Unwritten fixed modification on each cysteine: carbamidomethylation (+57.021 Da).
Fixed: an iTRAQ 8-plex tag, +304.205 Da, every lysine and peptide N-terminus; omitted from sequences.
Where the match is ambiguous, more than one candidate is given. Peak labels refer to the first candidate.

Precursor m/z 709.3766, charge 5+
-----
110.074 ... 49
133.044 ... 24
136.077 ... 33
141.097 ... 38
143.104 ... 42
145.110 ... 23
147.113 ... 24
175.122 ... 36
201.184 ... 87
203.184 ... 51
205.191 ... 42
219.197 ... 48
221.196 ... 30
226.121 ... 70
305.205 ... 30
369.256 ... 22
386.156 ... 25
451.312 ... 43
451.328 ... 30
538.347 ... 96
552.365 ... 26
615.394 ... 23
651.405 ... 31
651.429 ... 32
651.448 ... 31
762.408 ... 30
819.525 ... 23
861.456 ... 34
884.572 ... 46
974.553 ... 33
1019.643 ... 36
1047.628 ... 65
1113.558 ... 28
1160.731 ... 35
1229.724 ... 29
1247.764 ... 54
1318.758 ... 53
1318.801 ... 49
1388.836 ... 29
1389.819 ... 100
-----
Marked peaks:
y1 +K: 451.312
y2 +S: 538.347
y3 +L: 651.429
y5 +PA: 819.525
b1^2+ +K: 369.256
b2 +F: 884.572
b3 +Y: 1047.628
b4 +L: 1160.731
b5 +S: 1247.764
b6 +A: 1318.801
b7 +A: 1389.819
b5-H2O: 1229.724
a3: 1019.643
imm. H: 110.074
imm. Y: 136.077
Suggested sequence: KFYLSAAPQCPFPDHNQNPALSK
How sure: 99%
Other candidates: none in contention
PTMs: only the fixed ones
Chemical formula: C140[13C]21H248N41[15N]3O43S
Matched intensity: 44%
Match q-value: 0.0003
Observed mass: 3541.847 Da

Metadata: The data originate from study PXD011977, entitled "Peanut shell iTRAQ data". Species: Arachis hypogaea. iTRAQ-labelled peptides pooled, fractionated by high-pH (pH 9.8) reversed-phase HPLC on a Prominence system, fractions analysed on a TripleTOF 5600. The peptides come from proteins digested with trypsin. Measured on TripleTOF 5600.